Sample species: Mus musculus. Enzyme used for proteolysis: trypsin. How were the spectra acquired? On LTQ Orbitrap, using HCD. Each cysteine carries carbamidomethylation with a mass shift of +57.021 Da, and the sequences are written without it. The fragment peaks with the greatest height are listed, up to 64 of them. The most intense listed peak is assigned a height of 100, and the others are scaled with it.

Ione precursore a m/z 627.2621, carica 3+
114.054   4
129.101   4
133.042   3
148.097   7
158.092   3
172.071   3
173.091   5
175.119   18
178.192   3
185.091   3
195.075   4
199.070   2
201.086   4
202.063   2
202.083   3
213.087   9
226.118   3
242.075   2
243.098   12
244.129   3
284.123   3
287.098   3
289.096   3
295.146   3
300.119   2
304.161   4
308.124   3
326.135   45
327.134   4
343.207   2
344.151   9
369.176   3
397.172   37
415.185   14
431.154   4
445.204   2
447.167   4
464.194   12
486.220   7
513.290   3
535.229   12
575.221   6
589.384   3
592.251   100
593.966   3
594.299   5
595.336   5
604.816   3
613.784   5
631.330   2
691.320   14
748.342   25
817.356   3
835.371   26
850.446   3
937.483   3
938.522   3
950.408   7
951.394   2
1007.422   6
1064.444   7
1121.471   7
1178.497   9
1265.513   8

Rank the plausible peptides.
[Acetyl]-AETAAESGGGGDSGVGACER (prob. 99%)

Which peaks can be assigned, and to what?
{"114.054": "b1", "133.042": "imm C(cam)", "158.092": "y1-NH3", "172.071": "int. GGG", "173.091": "int. TA", "175.119": "y1", "201.086": "int. AE", "202.083": "int. SGG", "226.118": "int. TAA-H2O", "243.098": "b2", "244.129": "int. TAA", "287.098": "int. GGGD", "289.096": "int. GAC", "304.161": "y2", "326.135": "b3-H2O", "344.151": "b3", "397.172": "b4-H2O", "415.185": "b4", "447.167": "y3-NH3", "464.194": "y3", "486.220": "b5", "535.229": "y4", "575.221": "y5-NH3", "592.251": "y5", "691.320": "y6", "748.342": "y7", "817.356": "y8-H2O", "835.371": "y8", "950.408": "y9", "1007.422": "y10", "1064.444": "y11", "1121.471": "y12", "1178.497": "y13", "1265.513": "y14"}

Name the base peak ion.
Peak at m/z 592.251, assigned y5: the last 5 residues (GACER), charge 1+.

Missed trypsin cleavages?
No.

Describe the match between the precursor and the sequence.
That is an error of -0.3 ppm, since the calculated m/z is 627.2623.